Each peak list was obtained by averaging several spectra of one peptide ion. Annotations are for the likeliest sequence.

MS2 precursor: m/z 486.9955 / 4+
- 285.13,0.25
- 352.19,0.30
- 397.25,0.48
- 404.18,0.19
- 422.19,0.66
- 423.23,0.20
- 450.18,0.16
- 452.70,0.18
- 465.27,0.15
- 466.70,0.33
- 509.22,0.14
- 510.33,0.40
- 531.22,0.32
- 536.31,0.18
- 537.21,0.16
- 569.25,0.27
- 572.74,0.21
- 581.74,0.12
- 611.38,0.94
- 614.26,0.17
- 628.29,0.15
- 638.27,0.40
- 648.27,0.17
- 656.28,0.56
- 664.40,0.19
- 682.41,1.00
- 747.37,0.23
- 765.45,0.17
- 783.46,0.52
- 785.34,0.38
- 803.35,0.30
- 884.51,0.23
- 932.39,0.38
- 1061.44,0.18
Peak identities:
397.25 → y3 +HLK
510.33 → y4 +L
611.38 → y5 +T
682.41 → y6 +A
783.46 → y7 +T
884.51 → y8 +T
285.13 → b2 +FH
422.19 → b3 +H
569.25 → b4 +F
656.28 → b5 +S
803.35 → b6 +F
932.39 → b7 +E
466.70 → b7^2
1061.44 → b8 +E
531.22 → b8^2
581.74 → b9^2 +T
664.40 → y6-H2O
765.45 → y7-H2O
404.18 → b3-H2O
638.27 → b5-H2O
785.34 → b6-H2O
572.74 → b9-H2O^2
628.29 → a5
352.19 → internal TLH
423.23 → internal ATLH
465.27 → internal TLHL
509.22 → internal HHFS
Peptide matches:
1) FHHFSFEETTATLHLK - confident
Modified residues: none
Monoisotopic mass: 1943.9530 Da

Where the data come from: Organism of origin: Zea mays. Peptides were fragmented with CID.